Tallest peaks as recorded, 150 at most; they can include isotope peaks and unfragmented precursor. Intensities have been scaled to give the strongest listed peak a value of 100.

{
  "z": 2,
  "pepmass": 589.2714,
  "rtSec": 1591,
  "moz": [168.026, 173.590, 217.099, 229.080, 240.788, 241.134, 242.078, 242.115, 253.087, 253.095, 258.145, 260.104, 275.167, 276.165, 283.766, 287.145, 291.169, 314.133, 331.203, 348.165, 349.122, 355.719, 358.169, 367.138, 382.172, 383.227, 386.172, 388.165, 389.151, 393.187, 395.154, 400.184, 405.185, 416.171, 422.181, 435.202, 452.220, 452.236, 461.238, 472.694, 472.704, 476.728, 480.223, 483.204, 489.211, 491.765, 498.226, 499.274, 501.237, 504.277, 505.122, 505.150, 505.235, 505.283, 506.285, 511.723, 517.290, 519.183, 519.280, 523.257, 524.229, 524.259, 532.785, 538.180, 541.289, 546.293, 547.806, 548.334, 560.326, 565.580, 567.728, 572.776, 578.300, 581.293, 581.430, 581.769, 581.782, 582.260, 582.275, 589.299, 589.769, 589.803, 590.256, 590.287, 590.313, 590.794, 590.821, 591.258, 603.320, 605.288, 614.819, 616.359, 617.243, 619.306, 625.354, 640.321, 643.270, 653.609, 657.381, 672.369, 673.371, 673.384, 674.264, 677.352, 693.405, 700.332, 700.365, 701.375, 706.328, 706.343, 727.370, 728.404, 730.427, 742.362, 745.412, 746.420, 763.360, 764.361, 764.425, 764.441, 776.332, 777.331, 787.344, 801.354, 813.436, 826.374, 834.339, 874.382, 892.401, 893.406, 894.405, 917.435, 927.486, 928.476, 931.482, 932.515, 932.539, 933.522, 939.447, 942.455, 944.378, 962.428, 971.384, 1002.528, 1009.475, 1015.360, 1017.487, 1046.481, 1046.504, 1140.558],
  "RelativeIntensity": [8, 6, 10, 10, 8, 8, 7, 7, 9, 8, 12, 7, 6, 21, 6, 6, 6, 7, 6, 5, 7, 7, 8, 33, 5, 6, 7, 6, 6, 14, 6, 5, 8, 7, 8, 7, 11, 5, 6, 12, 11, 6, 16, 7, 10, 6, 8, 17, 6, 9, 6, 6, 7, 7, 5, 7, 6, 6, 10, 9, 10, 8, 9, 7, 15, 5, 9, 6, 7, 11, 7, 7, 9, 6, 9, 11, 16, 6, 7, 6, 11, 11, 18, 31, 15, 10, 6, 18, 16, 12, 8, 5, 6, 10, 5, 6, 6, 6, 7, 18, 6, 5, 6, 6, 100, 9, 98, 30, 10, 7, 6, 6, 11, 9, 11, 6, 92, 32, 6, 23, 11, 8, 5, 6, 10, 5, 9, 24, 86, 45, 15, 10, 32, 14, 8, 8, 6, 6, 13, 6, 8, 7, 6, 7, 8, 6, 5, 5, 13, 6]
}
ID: [Carbamidomethyl]-DLEGSDIDTR
Estimated probability: 65%
Alternative assignments: D[Carbamidomethyl]LEGSDIDTR [5%]
Positional isomers that this scan does not fully resolve.
Peak annotations, assuming the first:
276.17  y2
504.28  y4
619.31  y5
706.34  y6
763.36  y7
892.40  y8
674.26  b6
787.34  b7
874.38  y8-H2O
258.15  a2
764.36  y7 isotope
893.41  y8 isotope
894.41  y8 2nd isotope

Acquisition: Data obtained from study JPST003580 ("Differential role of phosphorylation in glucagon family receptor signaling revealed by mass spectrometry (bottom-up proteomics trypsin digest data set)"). The origin of the sample is Homo sapiens. Experimental condition: strain: FreeStyle 293-F; material: cells; treatment: vehicle (DMSO); time: 10 min. The digestion used trypsin.